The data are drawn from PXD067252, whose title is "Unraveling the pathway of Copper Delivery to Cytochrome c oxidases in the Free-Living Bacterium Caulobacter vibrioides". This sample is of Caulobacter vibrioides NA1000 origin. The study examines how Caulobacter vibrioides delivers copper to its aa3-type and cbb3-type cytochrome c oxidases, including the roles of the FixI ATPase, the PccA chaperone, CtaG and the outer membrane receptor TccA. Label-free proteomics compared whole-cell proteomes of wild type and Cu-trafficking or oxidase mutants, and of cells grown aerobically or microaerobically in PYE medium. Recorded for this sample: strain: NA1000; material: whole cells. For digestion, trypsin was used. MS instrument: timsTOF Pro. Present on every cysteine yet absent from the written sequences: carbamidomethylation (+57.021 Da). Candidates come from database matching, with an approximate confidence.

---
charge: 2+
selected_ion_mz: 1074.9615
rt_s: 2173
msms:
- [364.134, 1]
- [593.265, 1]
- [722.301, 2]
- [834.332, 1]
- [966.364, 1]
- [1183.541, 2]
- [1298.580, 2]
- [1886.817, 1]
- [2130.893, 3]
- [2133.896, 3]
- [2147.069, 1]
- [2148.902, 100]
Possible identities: {"MMTMNLEDPHQVEDAMEK": "90%"}
PTMs: none
Molecular formula: C87H141N23O32S4
Calculated monoisotopic mass: 2147.8996 Da
Mass error: +4.1 ppm
Share of listed intensity explained: 94%
Bonds covered: 6 of 17
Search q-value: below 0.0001
Source protein: Chemotaxis motA protein (motA, A0A0H3C5K4)
Protein positions: 134-151
Species: Caulobacter vibrioides
Precursor neutral mass: 2147.908 Da
Explained peaks:
mz,ion
593.265,y5+
1183.541,y10+
1298.580,y11+
1886.817,y16+
364.134,b3+
722.301,b6+
966.364,b8+
834.332,b7-NH3+
2148.902,precursor+